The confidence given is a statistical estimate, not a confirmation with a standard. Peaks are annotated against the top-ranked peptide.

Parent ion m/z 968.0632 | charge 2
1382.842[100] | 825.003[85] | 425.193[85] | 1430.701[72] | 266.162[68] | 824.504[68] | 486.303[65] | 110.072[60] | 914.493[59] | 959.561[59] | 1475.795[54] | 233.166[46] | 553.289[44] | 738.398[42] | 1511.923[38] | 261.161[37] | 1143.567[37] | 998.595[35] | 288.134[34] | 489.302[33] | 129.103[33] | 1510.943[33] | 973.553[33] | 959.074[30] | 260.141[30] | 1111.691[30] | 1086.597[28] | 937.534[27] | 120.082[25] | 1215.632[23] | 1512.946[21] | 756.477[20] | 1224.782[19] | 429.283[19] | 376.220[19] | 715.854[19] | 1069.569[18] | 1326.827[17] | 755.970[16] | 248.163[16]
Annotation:
- y4, 429.28
- y5 +G, 486.30
- y10, 998.60
- y11 +I, 1111.69
- y12 +L, 1224.78
- y14 +GT, 1382.84
- y15 +K, 1510.94
- y15^2, 755.97
- y16^2 +H, 824.50
- b2 +TW, 288.13
- b3 +H, 425.19
- b4 +K, 553.29
- b8, 937.53
- y1-H2O, 129.10
- a2, 260.14
- prec-H2O^2, 959.07
- prec-NH3^2, 959.56
- int(HK), 266.16
- immonium H, 110.07
- y15^2 13C, 756.48
- y16^2 13C, 825.00
First choice: TWHKGTLIAIQTVGPGKK 90%
Modified residues: none
Chemical formula: C89H147N25O23
Monoisotopic mass: 1934.1102 Da
Error: +0.9 ppm
Cleavages seen: 8 of 17
Protein's organism: Homo sapiens
Neutral mass: 1934.112 Da
Residues the ladder does not order: T1-W2, G5-T6, A9-V13, P15-K18

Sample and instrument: The sample analysed here came from Homo sapiens. enzyme=trypsin. Fragmentation | HCD.